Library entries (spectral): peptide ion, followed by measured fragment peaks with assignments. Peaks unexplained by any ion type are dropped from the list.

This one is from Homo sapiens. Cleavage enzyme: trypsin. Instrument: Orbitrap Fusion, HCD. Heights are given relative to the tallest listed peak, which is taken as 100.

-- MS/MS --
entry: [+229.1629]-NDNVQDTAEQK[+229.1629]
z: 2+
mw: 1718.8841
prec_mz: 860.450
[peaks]
[230.17]=100 cleaved tag
[915.44]=58 b6
[573.28]=52 b3
[459.24]=50 b2
[376.27]=39 y1
[805.46]=36 y5
[504.33]=34 y2
[672.35]=29 b4
[851.94]=24 precursor-NH3(2+)
[344.21]=22 b1
[920.47]=21 y6
[1261.67]=20 y9
[1048.55]=17 y7
[644.35]=16 a4
[800.41]=16 b5
[1216.55]=15 b9
[1087.52]=14 b8
[1016.50]=13 b7
[851.44]=13 precursor-H2O(2+)
[633.37]=12 y3
Conf.: high, 99%

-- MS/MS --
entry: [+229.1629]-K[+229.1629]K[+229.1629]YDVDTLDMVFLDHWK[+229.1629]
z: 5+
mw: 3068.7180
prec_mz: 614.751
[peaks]
[589.35]=100 b9(3+)
[883.52]=87 b9(2+)
[562.35]=84 y2
[120.08]=63 imm. F
[376.27]=55 y1
[408.27]=46 b4(3+)
[479.63]=44 b6(3+)
[718.94]=31 b6(2+)
[949.04]=28 b10(2+)
[350.21]=25 y3(2+)
[230.17]=23 cleaved tag
[611.89]=19 b4(2+)
[814.44]=19 y4
[699.42]=19 y3
[513.31]=18 b7(3+)
[633.36]=13 b10(3+) iso1
[159.09]=12 imm. W
[769.46]=11 b7(2+)
[998.57]=10 b11(2+)
[927.53]=10 y5
[253.09]=9 internal-DH
[633.02]=9 b10(3+)
[537.80]=8 y6(2+)
[407.72]=7 y4(2+)
[225.10]=7 internal-DH-CO
[1074.59]=7 y6
[551.01]=6 b8(3+)
[760.46]=6 b7-H2O(2+)
[233.16]=6 internal-FL-CO
[324.14]=5 internal-HW
[652.86]=5 y8(2+)
[710.37]=5 y9(2+)
[464.27]=5 y5(2+)
[247.07]=5 internal-DM
[219.08]=5 internal-DM-CO
[376.19]=5 internal-FLD
[611.15]=5 precursor-H2O(5+)
[330.16]=4 internal-DTL
[441.29]=4 b5(3+)
[247.14]=4 internal-VF
[587.33]=4 y7(2+)
[666.05]=4 b11(3+)
[1072.10]=3 b12(2+)
[296.15]=3 internal-HW-CO
[366.18]=3 internal-LDH
[874.52]=3 b9-H2O(2+)
[826.00]=3 b8(2+)
[398.72]=3 y4-H2O(2+)
[796.44]=3 y4-H2O
[261.16]=3 internal-FL
[219.15]=3 internal-VF-CO
Conf.: high, 99%

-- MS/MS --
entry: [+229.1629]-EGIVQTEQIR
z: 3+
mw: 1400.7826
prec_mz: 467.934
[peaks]
[529.32]=100 b3
[416.23]=71 b2
[501.32]=53 a3
[646.35]=34 y5
[175.12]=29 y1
[628.39]=24 b4
[757.38]=17 y6-NH3
[545.31]=16 y4
[230.17]=15 cleaved tag
[774.41]=15 y6
[756.40]=10 y6-H2O
[359.21]=10 b1
[158.09]=8 y1-NH3
[288.20]=6 y2
[600.39]=6 a4
[359.16]=6 internal-QTE
[378.70]=6 y6-H2O(2+)
[388.24]=6 a2
[258.11]=5 internal-EQ
[271.18]=4 y2-NH3
[527.29]=4 y4-H2O
[399.23]=3 y3-NH3
[213.09]=3 internal-TE-H2O
[331.21]=3 a1
[228.13]=2 internal-VQ
[240.10]=2 internal-EQ-H2O
[231.10]=2 internal-TE
[203.10]=2 internal-TE-CO
Conf.: high, 99%

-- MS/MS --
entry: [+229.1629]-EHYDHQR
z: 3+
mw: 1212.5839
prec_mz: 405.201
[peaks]
[136.08]=100 imm. Y
[359.21]=79 b1
[175.12]=76 y1
[440.24]=47 y3
[331.22]=39 a1
[496.27]=37 b2
[230.17]=33 cleaved tag
[555.26]=24 y4
[303.18]=19 y2
[158.09]=17 y1-NH3
[220.62]=17 y3(2+)
[468.28]=17 a2
[718.33]=12 y5
[248.64]=11 b2(2+)
[269.13]=10 y4-H2O(2+)
[774.36]=10 b4
[387.68]=9 b4(2+)
[286.15]=9 y2-NH3
[423.21]=6 y3-NH3
[538.24]=5 y4-NH3
Conf.: high, 99%

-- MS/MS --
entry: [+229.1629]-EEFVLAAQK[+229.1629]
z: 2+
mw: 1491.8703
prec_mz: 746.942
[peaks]
[230.17]=100 cleaved tag
[734.39]=58 b4
[488.25]=54 b2
[635.32]=54 b3
[847.47]=47 b5
[759.49]=38 y5
[376.27]=35 y1
[918.51]=34 b6
[646.41]=33 y4
[575.37]=29 y3
[359.21]=28 b1
[504.33]=24 y2
[331.22]=19 a1
[460.26]=18 a2
[989.55]=18 b7
[706.39]=17 a4
[858.56]=13 y6
[607.33]=12 a3
[1005.64]=9 y7
[1117.60]=8 b8
[1134.67]=6 y8
[487.31]=4 y2-NH3
[277.12]=4 internal-EF
[737.93]=3 precursor-H2O(2+)
Conf.: high, 99%